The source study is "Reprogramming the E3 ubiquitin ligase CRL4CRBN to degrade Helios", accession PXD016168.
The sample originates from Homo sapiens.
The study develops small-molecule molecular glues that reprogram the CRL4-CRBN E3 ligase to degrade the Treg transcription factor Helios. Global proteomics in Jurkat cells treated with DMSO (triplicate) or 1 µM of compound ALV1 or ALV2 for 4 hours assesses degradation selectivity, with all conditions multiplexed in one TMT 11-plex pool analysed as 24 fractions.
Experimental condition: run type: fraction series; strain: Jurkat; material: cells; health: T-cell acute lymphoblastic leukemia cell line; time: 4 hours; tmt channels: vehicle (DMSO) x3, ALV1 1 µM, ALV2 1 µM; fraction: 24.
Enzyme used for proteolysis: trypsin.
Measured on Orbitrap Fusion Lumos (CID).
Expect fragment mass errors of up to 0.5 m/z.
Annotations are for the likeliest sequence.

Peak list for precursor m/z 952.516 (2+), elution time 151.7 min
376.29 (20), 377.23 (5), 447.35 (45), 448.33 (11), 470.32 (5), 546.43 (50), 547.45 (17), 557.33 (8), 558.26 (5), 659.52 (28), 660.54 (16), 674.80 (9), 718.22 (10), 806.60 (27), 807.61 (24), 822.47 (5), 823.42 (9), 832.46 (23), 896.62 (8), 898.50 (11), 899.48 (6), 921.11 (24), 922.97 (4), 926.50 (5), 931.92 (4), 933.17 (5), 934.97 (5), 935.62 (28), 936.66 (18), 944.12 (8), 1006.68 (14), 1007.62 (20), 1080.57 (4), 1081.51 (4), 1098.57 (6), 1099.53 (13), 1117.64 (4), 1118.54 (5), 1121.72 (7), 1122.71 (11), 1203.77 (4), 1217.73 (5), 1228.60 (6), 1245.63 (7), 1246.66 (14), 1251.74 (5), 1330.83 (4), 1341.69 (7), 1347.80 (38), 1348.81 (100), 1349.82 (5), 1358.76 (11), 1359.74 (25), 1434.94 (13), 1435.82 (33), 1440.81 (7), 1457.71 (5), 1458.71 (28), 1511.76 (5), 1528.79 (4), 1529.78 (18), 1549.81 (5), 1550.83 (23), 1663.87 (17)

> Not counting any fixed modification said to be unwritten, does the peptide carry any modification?
Yes; a TMT 6/10/11-plex tag on K15.

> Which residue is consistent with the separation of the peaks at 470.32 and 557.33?
The step is 87.01; serine (S) has residue mass 87.03 and matches it.

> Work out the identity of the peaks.
376.29 (y1); 447.35 (y2); 546.43 (y3); 659.52 (y4); 806.60 (y5); 935.62 (y6); 1006.68 (y7); 1121.72 (y8); 1347.80 (y10); 1434.94 (y11); 718.22 (y11²⁺); 1549.81 (y12); 470.32 (b4); 557.33 (b5); 898.50 (b8); 1098.57 (b10); 1245.63 (b11); 1358.76 (b12); 1457.71 (b13); 1528.79 (b14); 1080.57 (b10-H2O); 1228.60 (b11-NH3); 1341.69 (b12-NH3); 1440.81 (b13-NH3); 1511.76 (b14-NH3); 377.23 (y1 13C); 448.33 (y2 13C); 547.45 (y3 13C); 899.48 (b8 13C); 936.66 (y6 13C)

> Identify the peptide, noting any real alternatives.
{"LQLDSPEDAEFIVAK[+229.1629]": "very high, 99%"}

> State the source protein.
26S proteasome non-ATPase regulatory subunit 3 (PSMD3, O43242), residues 426 to 440.

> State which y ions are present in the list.
y1, y2, y3, y4, y5, y6, y7, y8, y10, y11 and y12.

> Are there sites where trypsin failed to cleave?
It has none.

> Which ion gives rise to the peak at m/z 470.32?
m/z 470.32 corresponds to b4, i.e. the first 4 residues (LQLD), charge 1+.